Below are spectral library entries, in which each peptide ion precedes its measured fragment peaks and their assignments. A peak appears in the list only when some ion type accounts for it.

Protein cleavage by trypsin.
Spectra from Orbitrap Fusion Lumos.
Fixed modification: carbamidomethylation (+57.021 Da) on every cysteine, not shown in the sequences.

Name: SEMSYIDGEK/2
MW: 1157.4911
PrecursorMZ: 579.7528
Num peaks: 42
102.055 4 Imm-E
104.053 20 Imm-M
129.102 6 y1-H2O
130.086 4 y1-NH3
136.075 16 Imm-Y
147.113 10 y1
187.071 1 GE internal
189.087 95 a2
191.085 6 MS-CO internal
199.071 2 b2-H2O
201.069 1 MS-H2O internal
217.081 93 b2
219.079 7 MS internal
223.107 5 SY-CO internal
233.094 2 SY-H2O internal
251.102 7 SY internal
258.144 3 y2-H2O
276.154 5 y2
286.141 1 IDG internal
302.098 5 DGE internal
330.111 2 b3-H2O
333.176 48 y3
348.122 4 b3
364.132 7 MSY-H2O internal
364.185 2 SYI internal
382.143 7 MSY internal
392.181 3 YID internal
415.182 2 IDGE internal
417.142 3 b4-H2O
430.195 4 y4-H2O
435.155 2 b4
448.204 40 y4
479.214 2 SYID internal
495.225 2 MSYI internal
543.280 3 y5-H2O
561.289 41 y5
724.349 39 y6
793.372 6 y7-H2O
811.381 100 y7
924.411 10 y8-H2O
942.421 100 y8
1053.452 6 y9-H2O
Estimated confidence: 0.99